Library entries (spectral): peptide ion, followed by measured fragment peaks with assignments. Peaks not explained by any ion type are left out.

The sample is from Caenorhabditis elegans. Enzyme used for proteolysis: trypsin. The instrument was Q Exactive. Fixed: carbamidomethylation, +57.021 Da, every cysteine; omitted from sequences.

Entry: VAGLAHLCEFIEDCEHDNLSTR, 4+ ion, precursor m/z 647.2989
242.149, 20 (internal AGL);
322.185, 17 (internal LAH);
363.198, 39 (y_3);
379.208, 43 (internal GLAH);
421.707, 60 (y_7²⁺);
566.243, 56 (y_9²⁺);
590.325, 79 (y_5);
623.759, 43 (y_10²⁺);
679.270, 46 (y_11-H2O²⁺);
705.352, 100 (y_6);
744.822, 51 (y_12²⁺);
842.413, 100 (y_7);
962.895, 86 (y_15²⁺);
1019.423, 62 (y_16²⁺);
1087.959, 49 (y_17²⁺);
1131.473, 17 (y_9);
1246.509, 50 (y_10);
1375.551, 44 (y_11)
Reliability: 0.99

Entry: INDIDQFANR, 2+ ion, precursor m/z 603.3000
86.097, 100 (Imm-L/I);
120.081, 11 (Imm-F);
175.119, 12 (y_1);
186.087, 12 (internal AN);
230.077, 8 (internal ND);
326.136, 5 (b_3-NH3);
343.161, 27 (b_3);
360.197, 7 (y_3);
507.265, 11 (y_4);
594.295, 2 (parent-H2O²⁺);
618.299, 3 (y_5-NH3);
635.325, 15 (y_5);
733.326, 2 (y_6-NH3);
750.351, 34 (y_6);
863.434, 11 (y_7);
978.466, 19 (y_8);
1092.506, 8 (y_9)
Reliability: 0.99